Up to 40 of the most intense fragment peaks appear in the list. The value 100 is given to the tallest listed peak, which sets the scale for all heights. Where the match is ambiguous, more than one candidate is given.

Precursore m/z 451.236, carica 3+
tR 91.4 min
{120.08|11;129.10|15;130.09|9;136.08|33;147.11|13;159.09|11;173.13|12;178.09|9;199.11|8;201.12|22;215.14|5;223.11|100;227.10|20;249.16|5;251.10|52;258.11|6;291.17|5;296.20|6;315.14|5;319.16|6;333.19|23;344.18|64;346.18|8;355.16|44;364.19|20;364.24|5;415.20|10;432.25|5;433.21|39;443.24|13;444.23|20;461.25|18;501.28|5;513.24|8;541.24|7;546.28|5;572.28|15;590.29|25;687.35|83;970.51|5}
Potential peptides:
  SYLSLTPEQWK, probability 99%
Monoisotopic mass: 1350.6820 Da | Specificity: one end was not made by the enzyme
Fragment matches: y1-18 (129.10), y1-17 (130.09), Imm-Y (136.08), y1 (147.11), Imm-W (159.09), internal LS-28 (173.13), internal TP (199.11), internal LS (201.12), internal LT (215.14), a2 (223.11), internal PE (227.10), b2 (251.10), internal EQ (258.11), y2 (333.19), y5^2 (344.18), b3-18 (346.18), internal PEQ (355.16), b3 (364.19), b4-18 (433.21), y3-18 (443.24), y3-17 (444.23), y3 (461.25), internal PEQW (541.24), b5-18 (546.28), y4-18 (572.28), y4 (590.29), y5 (687.35), y8-18 (970.51)

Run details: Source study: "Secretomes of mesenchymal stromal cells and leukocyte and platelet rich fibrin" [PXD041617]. The analysed material came from Homo sapiens. Experimental condition: material: L-PRF conditioned medium; extract: conditioned medium, 3 kDa ultrafiltration. Cleavage enzyme: trypsin. MS/MS on LTQ Orbitrap Elite, fragmentation by HCD.